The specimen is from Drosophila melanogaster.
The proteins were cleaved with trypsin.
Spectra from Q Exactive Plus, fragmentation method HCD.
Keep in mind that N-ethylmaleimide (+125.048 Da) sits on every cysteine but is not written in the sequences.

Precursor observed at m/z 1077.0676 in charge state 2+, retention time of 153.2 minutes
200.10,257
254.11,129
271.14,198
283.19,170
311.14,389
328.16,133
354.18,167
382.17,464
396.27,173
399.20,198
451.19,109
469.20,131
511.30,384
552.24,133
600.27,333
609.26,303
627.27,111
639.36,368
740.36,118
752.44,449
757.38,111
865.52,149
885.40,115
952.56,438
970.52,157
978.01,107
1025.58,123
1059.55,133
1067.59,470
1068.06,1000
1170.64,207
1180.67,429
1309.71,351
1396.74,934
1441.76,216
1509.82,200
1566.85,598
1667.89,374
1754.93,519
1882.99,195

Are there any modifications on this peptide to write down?
Yes, report a heavy SILAC label on K21.

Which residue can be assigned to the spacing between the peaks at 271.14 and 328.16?
The match is glycine (G): gap 57.02, residue mass 57.02.

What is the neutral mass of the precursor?
First m/z − 1.00728, then × 2: 2152.121 Da.

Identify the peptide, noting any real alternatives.
QAAGASTGLSELDSLLQDLQK[+8.0142]
Match confidence: secure

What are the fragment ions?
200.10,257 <b2>
254.11,129 <b3-NH3>
271.14,198 <b3>
283.19,170 <y2>
311.14,389 <b4-NH3>
328.16,133 <b4>
354.18,167 <unassigned>
382.17,464 <b5-NH3>
396.27,173 <y3>
399.20,198 <b5>
451.19,109 <unassigned>
469.20,131 <b6-NH3>
511.30,384 <y4>
552.24,133 <unassigned>
600.27,333 <unassigned>
609.26,303 <unassigned>
627.27,111 <b8-NH3>
639.36,368 <y5>
740.36,118 <b9-NH3>
752.44,449 <y6>
757.38,111 <b9>
865.52,149 <y7>
885.40,115 <unassigned>
952.56,438 <y8>
970.52,157 <unassigned>
978.01,107 <unassigned>
1025.58,123 <unassigned>
1059.55,133 <unassigned>
1067.59,470 <y9>
1068.06,1000 <precursor-H2O 2+>
1170.64,207 <unassigned>
1180.67,429 <y10>
1309.71,351 <y11>
1396.74,934 <y12>
1441.76,216 <unassigned>
1509.82,200 <y13>
1566.85,598 <y14>
1667.89,374 <y15>
1754.93,519 <y16>
1882.99,195 <y18>

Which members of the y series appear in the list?
y2, y3, y4, y5, y6, y7, y8, y9, y10, y11, y12, y13, y14, y15, y16 and y18.

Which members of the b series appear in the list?
b2, b3, b4, b5 and b9.